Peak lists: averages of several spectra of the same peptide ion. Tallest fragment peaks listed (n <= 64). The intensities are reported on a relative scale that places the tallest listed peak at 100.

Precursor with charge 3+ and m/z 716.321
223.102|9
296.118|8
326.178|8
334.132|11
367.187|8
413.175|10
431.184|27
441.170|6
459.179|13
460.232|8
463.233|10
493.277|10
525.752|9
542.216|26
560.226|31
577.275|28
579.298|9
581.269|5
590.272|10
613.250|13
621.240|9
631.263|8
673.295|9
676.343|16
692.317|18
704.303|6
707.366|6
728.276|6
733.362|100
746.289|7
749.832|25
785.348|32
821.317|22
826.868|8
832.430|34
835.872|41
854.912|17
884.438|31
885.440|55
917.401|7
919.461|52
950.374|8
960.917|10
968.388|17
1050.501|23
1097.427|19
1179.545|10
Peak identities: 326.178 y3, 463.233 y4, 577.275 y5, 676.343 y6, 733.362 y7, 367.187 y7(2+), 832.430 y8, 919.461 y9, 460.232 y9(2+), 1050.501 y10, 525.752 y10(2+), 1179.545 y11, 590.272 y11(2+), 692.317 y13(2+), 749.832 y14(2+), 785.348 y15(2+), 835.872 y16(2+), 917.401 y17(2+), 960.917 y18(2+), 673.295 y19(3+), 821.317 b8, 968.388 b9, 1097.427 b10, 581.269 y11-H2O(2+), 826.868 y16-H2O(2+), 296.118 b3-H2O, 459.179 b4-H2O, 560.226 b5-H2O, 631.263 b6-H2O, 746.289 b7-H2O, 950.374 b9-H2O, 334.132 internal GFE
Proposed peptide: EPSYTADGFEMSVGVNHLGH (confidence 99%)
PTMs: none
Backbone bonds with an ion: 17 of 19

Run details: Derived from Zea mays. Fragment ions were generated by CID.